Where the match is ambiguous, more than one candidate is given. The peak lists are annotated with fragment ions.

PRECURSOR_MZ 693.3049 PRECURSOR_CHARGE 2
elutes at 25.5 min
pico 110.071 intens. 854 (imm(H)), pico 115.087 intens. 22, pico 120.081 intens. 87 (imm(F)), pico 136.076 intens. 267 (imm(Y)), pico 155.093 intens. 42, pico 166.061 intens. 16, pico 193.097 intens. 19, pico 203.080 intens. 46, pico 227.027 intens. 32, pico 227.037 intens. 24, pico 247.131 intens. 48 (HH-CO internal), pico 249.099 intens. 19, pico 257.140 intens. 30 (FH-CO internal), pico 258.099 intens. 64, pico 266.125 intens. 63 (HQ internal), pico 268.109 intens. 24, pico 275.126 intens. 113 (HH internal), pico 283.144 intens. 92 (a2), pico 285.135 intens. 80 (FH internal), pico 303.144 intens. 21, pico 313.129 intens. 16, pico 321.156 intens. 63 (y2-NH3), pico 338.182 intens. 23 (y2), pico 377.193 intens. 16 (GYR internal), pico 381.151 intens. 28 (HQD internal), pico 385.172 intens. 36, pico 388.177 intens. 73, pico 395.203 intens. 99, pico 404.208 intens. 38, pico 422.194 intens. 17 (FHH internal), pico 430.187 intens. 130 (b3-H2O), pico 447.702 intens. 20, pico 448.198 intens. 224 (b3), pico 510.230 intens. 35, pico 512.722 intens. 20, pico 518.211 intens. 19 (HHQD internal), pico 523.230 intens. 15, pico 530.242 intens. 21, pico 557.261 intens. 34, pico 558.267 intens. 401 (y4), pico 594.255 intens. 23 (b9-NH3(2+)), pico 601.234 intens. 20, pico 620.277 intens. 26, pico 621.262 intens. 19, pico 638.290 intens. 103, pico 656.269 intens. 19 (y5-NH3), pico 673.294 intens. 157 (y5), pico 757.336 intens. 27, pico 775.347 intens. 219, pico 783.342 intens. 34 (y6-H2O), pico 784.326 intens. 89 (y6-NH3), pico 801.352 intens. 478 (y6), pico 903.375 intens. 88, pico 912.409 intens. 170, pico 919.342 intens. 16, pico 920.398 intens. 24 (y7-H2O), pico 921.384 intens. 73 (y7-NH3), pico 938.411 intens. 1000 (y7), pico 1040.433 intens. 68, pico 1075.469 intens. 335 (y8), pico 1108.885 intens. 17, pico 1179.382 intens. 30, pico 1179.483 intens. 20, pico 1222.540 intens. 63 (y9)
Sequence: YFHHQDGYRY (prob. 99%)
PTMs: none
Molecular formula: C65H80N18O17
Precursor mass error: +0.3 ppm
Backbone bonds with an ion: 7 of 9
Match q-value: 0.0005
Protein's organism: Homo sapiens
Measured neutral mass: 1384.595 Da
Residues the ladder does not order: G7-Y8, R9-Y10

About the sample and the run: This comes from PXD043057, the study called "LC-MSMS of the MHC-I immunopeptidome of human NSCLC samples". The sample under study is from Homo sapiens. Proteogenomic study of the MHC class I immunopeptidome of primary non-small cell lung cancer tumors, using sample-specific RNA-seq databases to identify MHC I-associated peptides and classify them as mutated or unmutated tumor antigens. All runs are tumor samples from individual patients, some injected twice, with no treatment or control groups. Sample details: material: lung tumor tissue; clinical group: non-small cell lung carcinoma; extract: MHC class I immunoprecipitation (W6/32), eluted peptides. Protease treatment was omitted before the peptides were measured. These spectra were measured on orbitrap.